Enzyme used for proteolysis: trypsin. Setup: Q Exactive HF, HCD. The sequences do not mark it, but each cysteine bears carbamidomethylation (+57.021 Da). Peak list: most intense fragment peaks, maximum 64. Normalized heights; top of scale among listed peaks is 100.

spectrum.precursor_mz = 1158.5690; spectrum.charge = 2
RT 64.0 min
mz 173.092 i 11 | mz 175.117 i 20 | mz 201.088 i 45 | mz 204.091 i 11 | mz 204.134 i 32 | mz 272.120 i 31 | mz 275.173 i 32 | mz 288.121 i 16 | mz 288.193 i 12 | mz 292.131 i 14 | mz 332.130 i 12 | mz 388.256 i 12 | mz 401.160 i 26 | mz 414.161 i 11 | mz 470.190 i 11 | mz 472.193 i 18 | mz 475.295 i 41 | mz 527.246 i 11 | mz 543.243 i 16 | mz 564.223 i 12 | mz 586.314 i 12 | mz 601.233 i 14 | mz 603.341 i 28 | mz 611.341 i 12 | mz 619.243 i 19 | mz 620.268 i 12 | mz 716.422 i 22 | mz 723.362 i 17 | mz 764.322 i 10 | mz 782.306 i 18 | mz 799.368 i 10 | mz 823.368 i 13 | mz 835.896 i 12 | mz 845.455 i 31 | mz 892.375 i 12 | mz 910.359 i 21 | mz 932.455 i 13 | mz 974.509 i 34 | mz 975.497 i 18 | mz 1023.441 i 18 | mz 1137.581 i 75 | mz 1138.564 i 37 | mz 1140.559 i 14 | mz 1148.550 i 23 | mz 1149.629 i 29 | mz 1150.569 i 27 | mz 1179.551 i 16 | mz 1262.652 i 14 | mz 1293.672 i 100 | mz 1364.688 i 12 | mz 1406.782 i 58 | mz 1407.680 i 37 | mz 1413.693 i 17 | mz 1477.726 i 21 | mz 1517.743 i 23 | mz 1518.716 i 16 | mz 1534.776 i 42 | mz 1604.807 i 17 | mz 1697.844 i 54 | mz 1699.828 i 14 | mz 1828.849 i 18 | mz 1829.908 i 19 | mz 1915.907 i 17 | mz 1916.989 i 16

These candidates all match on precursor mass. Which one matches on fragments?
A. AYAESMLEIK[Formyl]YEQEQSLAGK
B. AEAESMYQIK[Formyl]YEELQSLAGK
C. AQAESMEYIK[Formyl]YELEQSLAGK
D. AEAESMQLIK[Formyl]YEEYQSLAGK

Option B: AEAESMYQIK[Formyl]YEELQSLAGK. A count of matched b and y ions gives 5 for A, 18 for B, 12 for C and 10 for D.

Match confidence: 90%
Fragment assignments: y11 (1293.672) | y10 (1137.581) | y14 (1697.844) | b2 (201.088) | y5 (475.295) | y9 (974.509) | y2 (204.134) | y3 (275.173) | b3 (272.120) | y6 (603.341) | b4 (401.160) | y7 (716.422) | b8 (910.359) | b6 (619.243) | b7 (782.306) | b9 (1023.441) | internal AES (288.121) | b10 (1179.551) | internal YQ (292.131) | b6-H2O (601.233) | y4 (388.256) | y6-NH3 (586.314) | a2 (173.092) | b5-H2O (470.190)